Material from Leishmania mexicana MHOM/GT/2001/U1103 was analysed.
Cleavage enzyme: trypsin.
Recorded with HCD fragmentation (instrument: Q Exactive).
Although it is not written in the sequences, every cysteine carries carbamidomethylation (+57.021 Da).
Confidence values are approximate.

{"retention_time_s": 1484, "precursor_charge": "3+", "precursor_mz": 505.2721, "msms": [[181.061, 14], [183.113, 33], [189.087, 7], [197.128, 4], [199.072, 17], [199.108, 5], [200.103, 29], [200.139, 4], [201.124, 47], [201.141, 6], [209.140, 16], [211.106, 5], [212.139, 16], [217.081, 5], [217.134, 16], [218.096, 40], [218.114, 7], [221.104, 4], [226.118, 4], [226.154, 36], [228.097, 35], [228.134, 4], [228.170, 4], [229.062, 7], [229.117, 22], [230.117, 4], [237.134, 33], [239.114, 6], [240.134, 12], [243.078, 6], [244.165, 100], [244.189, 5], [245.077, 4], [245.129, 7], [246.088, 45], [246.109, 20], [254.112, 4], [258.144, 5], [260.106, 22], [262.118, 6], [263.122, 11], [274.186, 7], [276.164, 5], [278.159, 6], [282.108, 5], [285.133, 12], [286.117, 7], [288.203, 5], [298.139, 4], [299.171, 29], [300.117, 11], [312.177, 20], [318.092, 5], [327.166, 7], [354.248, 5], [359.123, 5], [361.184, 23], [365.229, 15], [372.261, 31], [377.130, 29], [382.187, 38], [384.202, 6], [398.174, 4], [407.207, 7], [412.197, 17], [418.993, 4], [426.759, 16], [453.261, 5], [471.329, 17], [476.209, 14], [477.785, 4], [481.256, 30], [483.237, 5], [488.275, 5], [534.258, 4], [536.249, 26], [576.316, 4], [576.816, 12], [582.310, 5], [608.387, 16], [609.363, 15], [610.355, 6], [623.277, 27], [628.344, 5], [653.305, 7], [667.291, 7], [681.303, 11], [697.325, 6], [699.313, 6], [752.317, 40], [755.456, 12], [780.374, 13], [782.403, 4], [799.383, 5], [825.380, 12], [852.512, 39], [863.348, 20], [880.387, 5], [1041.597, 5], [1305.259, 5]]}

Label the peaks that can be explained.
244.165 -> y_2, 372.261 -> y_3, 471.329 -> y_4, 608.387 -> y_5, 755.456 -> y_6, 852.512 -> y_7, 426.759 -> y_7 2+, 246.109 -> b_3, 226.154 -> y_2-H2O, 354.248 -> y_3-H2O, 576.316 -> y_10-H2O 2+, 228.097 -> b_3-H2O, 327.166 -> b_4-H2O, 218.114 -> a_3, 240.134 -> internal GTV-H2O, 258.144 -> internal GTV, 365.229 -> internal HVK, 382.187 -> internal PFH, 384.202 -> internal FHV, 481.256 -> internal PFHV, 483.237 -> internal TPFH

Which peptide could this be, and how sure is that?
1. SGTVESTPFHVKPK: confident, 99%

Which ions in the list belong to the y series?
y2, y3, y4, y5, y6 and y7.

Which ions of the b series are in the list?
b3.

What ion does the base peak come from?
Peak at m/z 244.165, assigned y_2: the last 2 residues (PK), charge 1+.

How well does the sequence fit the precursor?
Calculated m/z: 505.2718; error: +0.5 ppm.